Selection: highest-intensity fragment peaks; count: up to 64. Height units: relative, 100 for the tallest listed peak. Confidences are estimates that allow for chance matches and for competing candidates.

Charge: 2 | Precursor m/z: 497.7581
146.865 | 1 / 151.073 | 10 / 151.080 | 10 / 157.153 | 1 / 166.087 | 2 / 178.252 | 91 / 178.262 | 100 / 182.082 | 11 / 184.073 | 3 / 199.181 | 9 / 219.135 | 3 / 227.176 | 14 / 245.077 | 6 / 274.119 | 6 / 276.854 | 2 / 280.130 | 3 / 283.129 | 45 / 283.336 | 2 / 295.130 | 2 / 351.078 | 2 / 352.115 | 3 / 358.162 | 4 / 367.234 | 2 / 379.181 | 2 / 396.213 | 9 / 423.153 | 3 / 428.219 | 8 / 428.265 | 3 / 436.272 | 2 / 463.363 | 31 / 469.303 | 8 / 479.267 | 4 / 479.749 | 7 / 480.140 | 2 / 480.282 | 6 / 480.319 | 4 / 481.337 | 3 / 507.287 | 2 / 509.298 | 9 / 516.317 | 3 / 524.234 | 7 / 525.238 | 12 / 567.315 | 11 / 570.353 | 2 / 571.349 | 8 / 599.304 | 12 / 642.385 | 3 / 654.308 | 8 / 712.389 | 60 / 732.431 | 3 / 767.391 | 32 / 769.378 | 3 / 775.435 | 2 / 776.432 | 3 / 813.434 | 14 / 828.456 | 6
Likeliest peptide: DELQLLTY
Match confidence: medium
Lower-ranked matches: DELQILTY, very low
Fragment assignments (top candidate): y1 at 182.082 | b2 at 245.077 | y2 at 283.129 | b3 at 358.162 | y3 at 396.213 | y4 at 509.298 | b5 at 599.304 | b6 at 712.389 | y6-H2O at 732.431 | b7 at 813.434

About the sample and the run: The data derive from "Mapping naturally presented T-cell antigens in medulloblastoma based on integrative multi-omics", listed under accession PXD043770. The sample material stems from Homo sapiens. Recorded for this sample: material: brain tumor tissue; clinical group: medulloblastoma; extract: HLA class I immunoprecipitation (W6/32). There was no protease digestion in this experiment. Which instrument and fragmentation? Orbitrap Fusion Lumos and CID.